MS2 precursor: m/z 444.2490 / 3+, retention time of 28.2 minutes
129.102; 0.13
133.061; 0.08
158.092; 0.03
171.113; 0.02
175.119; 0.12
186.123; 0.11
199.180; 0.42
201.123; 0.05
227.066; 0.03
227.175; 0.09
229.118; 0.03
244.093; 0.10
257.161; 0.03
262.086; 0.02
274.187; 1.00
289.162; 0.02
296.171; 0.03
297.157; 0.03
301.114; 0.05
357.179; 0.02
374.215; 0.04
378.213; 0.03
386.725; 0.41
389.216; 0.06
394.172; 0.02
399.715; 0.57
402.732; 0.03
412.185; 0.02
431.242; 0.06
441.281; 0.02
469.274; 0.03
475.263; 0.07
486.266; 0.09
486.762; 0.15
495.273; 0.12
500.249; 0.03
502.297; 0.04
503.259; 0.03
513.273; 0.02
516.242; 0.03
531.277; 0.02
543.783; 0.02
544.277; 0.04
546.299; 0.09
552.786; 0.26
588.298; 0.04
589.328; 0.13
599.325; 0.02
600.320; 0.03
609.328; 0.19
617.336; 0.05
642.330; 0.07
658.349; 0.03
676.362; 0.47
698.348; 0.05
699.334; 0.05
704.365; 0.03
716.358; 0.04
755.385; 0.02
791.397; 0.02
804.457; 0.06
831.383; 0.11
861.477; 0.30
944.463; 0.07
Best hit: LLDQGKSSLDVR (confident, 99%)
Modifications: none | Chemical formula: C56H99N17O20 | Backbone bonds with an ion: 11 of 11 | Protein: Inhibin beta A chain (INHBA, P08476) | Position in protein: 230-241 | Species: Homo sapiens
Fragment ions: 158.092 is y(1)-NH3, 175.119 is y(1), 186.123 is int(GK), 199.180 is a(2), 201.123 is int(SL), 227.175 is b(2), 229.118 is int(LD), 244.093 is int(DQ), 257.161 is y(2)-NH3, 274.187 is y(2), 301.114 is int(DQG), 357.179 is int(LDQ), 389.216 is y(3), 402.732 is y(7)++, 431.242 is y(8)++, 486.266 is y(9)-H2O++, 486.762 is y(9)-NH3++, 495.273 is y(9)++, 502.297 is y(4), 543.783 is y(10)-H2O++, 544.277 is y(10)-NH3++, 552.786 is y(10)++, 589.328 is y(5), 600.320 is y(11)-H2O++, 609.328 is y(11)++, 658.349 is y(6)-H2O, 676.362 is y(6), 804.457 is y(7), 861.477 is y(8)

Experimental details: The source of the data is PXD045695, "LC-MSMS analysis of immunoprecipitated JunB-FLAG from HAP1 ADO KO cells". Species: Homo sapiens. Recorded for this sample: strain: HAP1; material: cells; genotype: ADO knockout, transfected with JUNB-FLAG plasmid; health: chronic myelogenous leukemia derived cell line; treatment: non-targeting control siRNA; dose: 25 nM siRNA; medium: IMDM; extract: JUNB-FLAG immunoprecipitation (Flag-Trap), Arg-C digest. These are HCD spectra acquired on Orbitrap Eclipse.